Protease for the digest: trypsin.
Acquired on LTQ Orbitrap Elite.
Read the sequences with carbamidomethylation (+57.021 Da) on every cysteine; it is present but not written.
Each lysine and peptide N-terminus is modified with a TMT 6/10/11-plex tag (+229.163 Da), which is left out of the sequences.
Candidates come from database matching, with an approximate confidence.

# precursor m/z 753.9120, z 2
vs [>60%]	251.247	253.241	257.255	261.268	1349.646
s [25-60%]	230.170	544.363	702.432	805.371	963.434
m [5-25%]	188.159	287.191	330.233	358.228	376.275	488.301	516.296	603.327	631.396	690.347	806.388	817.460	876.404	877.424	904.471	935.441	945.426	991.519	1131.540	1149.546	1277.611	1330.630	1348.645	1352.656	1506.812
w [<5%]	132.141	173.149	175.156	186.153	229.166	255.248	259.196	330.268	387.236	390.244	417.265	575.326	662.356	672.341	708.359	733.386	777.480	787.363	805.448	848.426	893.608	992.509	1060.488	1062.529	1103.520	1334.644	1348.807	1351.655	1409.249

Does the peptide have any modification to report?
Modifications to report: none.

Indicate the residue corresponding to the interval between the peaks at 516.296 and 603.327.
The difference is 87.031, which corresponds to serine (S), residue mass 87.032.

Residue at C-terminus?
The residue is lysine (K).

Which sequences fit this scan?
  GASASSDASPAK	99%

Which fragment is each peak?
544.36 is y3; 230.17 is whole tag; 702.43 is y5; 631.40 is y4; 376.28 is y1; 516.30 is b4; 1506.81 is precursor; 358.23 is b2; 330.23 is a2; 603.33 is b5; 287.19 is b1; 488.30 is a4; 991.52 is y8; 1131.54 is b11; 817.46 is y6; 417.27 is a3; 259.20 is a1

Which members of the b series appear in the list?
b1, b2, b4, b5 and b11.